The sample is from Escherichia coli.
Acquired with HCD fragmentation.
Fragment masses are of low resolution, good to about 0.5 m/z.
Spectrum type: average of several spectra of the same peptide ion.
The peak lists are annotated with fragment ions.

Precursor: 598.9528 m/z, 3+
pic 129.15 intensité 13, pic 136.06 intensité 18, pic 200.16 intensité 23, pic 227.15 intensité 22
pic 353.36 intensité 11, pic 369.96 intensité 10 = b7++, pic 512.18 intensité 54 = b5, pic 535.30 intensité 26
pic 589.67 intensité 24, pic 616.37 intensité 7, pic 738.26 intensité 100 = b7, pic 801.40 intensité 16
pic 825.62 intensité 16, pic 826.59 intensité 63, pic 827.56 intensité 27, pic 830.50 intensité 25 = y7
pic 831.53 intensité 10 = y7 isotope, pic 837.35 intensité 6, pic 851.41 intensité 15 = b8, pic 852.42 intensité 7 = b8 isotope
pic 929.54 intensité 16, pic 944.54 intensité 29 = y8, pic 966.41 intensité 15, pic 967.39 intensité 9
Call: HADGMPEININETTPR, probability 0.90
PTMs: none
Chemical formula: C74H119N23O27S
Monoisotopic mass: 1793.8366 Da
Cleavages seen: 4 of 15
From protein: Probable multidrug ABC transporter ATP-binding protein YbhF (ybhF, P0A9U1)
Order not shown by the fragments: H1-M5, P6-E7, I10-R16